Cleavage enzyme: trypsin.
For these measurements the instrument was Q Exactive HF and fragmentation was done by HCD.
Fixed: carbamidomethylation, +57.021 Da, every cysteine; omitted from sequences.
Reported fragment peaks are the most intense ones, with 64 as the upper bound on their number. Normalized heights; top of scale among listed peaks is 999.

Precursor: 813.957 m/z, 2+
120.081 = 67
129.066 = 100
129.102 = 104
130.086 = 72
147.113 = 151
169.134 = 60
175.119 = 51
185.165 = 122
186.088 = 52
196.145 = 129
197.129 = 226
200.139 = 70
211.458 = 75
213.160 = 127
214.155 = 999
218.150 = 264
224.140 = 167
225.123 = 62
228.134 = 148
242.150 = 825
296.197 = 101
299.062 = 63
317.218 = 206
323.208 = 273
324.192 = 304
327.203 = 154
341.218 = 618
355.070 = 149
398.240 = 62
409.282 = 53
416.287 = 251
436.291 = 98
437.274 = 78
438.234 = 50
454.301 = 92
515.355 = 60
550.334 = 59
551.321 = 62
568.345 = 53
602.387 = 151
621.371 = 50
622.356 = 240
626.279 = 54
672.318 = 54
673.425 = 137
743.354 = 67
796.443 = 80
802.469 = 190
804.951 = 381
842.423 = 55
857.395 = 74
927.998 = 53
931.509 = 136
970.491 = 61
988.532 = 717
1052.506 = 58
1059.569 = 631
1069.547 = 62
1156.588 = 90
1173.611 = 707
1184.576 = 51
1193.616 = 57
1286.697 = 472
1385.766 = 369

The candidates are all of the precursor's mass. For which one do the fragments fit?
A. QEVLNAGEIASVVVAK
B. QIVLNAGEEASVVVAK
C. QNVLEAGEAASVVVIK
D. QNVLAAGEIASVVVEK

Option B.

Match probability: 0.99
Interpreted peaks: 129.07 (AG internal); 129.10 (y1-H2O); 130.09 (y1-NH3); 147.11 (y1); 185.17 (IV-CO internal); 186.09 (NA internal); 200.14 (y2-H2O); 213.16 (IV internal); 214.16 (a2); 218.15 (y2); 224.14 (b2-H2O); 225.12 (b2-NH3); 228.13 (LN internal); 242.15 (b2); 317.22 (y3); 323.21 (b3-H2O); 324.19 (b3-NH3); 327.20 (VLN internal); 341.22 (b3); 398.24 (VLNA internal); 416.29 (y4); 436.29 (b4-H2O); 437.27 (b4-NH3); 454.30 (b4); 515.36 (y5); 550.33 (b5-H2O); 551.32 (b5-NH3); 568.35 (b5); 602.39 (y6); 621.37 (b6-H2O); 622.36 (b6-NH3); 673.43 (y7); 802.47 (y8); 804.95 (prec-H2O 2+); 931.51 (y9); 988.53 (y10); 1059.57 (y11); 1156.59 (y12-NH3); 1173.61 (y12); 1193.62 (b12-H2O); 1286.70 (y13); 1385.77 (y14)